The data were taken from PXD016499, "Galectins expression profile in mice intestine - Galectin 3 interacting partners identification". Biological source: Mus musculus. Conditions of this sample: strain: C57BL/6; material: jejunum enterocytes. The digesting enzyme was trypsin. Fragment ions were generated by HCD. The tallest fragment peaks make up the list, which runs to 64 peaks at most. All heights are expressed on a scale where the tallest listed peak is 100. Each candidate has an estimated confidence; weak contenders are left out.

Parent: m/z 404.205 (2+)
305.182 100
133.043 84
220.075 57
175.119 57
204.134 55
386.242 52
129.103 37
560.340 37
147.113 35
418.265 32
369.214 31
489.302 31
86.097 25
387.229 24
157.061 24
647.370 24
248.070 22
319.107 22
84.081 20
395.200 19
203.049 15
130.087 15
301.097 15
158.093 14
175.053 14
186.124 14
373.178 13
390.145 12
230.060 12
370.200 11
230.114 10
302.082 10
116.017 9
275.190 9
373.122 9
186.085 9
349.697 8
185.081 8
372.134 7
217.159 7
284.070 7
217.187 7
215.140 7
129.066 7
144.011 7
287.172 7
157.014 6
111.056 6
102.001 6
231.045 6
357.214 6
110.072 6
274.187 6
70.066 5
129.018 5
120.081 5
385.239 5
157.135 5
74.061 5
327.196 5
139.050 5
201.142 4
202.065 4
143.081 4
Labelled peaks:
immonium T: 74.06
immonium K-NH3: 84.08
immonium L/I: 86.10
y1-H2O: 129.10
y1-NH3: 130.09
a1: 133.04
internal-AA: 143.08
y1: 147.11
y2-H2O: 186.12
y2: 204.13
internal-IT: 215.14
a2: 220.08
b2-H2O: 230.06
internal-SAA: 230.11
b2: 248.07
y3-H2O: 287.17
b3-H2O: 301.10
y3: 305.18
b3: 319.11
internal-AAIT: 357.21
b4-H2O: 372.13
b4: 390.15
p-H2O++: 395.20
y4: 418.27
y5: 489.30
y6: 560.34
y7: 647.37
Interpretation: C[+57.0215]SAAITGK (prob. 99%)
Mods: carbamidomethylation on C1
Chemical formula: C32H58N10O12S
Intensity explained: 62%
Bonds covered: 7 of 7
Source protein: Calcium-activated chloride channel regulator 1 (Clca1, Q9D7Z6)
Protein positions: 187-194
Observed mass: 806.395 Da
Order taken from the database: none